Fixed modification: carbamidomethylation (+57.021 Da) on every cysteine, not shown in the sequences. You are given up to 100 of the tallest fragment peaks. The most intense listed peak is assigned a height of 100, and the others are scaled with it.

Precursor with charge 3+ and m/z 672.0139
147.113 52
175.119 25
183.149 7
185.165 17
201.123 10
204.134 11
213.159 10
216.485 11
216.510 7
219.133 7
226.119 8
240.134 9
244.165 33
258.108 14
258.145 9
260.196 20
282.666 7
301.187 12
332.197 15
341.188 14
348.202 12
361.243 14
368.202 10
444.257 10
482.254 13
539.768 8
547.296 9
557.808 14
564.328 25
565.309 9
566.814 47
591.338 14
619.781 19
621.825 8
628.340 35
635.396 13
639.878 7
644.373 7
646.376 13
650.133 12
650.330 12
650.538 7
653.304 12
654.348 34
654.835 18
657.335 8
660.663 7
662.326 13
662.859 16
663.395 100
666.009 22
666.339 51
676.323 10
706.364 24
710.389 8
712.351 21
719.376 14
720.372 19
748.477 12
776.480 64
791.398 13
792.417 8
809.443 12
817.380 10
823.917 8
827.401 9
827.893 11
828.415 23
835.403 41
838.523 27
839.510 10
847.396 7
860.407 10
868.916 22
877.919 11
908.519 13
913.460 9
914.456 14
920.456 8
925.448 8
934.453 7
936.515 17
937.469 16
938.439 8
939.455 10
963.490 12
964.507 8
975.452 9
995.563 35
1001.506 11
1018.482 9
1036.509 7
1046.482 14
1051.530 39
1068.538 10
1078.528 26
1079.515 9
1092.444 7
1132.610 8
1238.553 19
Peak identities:
147.113	y1+ +K
260.196	y2+ +I
361.243	y3+ +T
591.338	y5+ +TE
706.364	y6+ +D
835.403	y7+ +E
963.490	y8+ +K
482.254	y8++
1078.528	y9+ +D
539.768	y9++
1238.553	y10+ +C
619.781	y10++
676.323	y11++ +I
823.917	y14++ +PVV
368.202	b3+ +[Delta:H(2)C(2)]-QGR
564.328	b5+ +PV
282.666	b5++
663.395	b6+ +V
332.197	b6++
776.480	b7+ +I
936.515	b8+ +C
1051.530	b9+ +D
654.835	b11++ +KE
712.351	b12++ +D
827.401	b14++ +TE
877.919	b15++ +T
934.453	b16++ +I
817.380	y7-H2O+
547.296	b5-NH3+
646.376	b6-NH3+
868.916	b15-H2O++
925.448	b16-H2O++
635.396	a6+
748.477	a7+
666.009	precursor-H2O+++
666.339	precursor-NH3+++
185.165	internal VI-CO
213.159	internal VI
240.134	internal KE-H2O
258.145	internal KE
Top hit: [Delta:H(2)C(2)]-QGRPVVICDKEDTETIK (75%); or anything else (25%)
Precursor neutral mass: 2013.020 Da

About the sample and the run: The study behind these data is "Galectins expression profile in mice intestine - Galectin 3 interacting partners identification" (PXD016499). Organism: Mus musculus. Recorded for this sample: strain: C57BL/6; material: jejunum enterocytes. Protein digestion was performed with trypsin. Fragment ions were generated by HCD.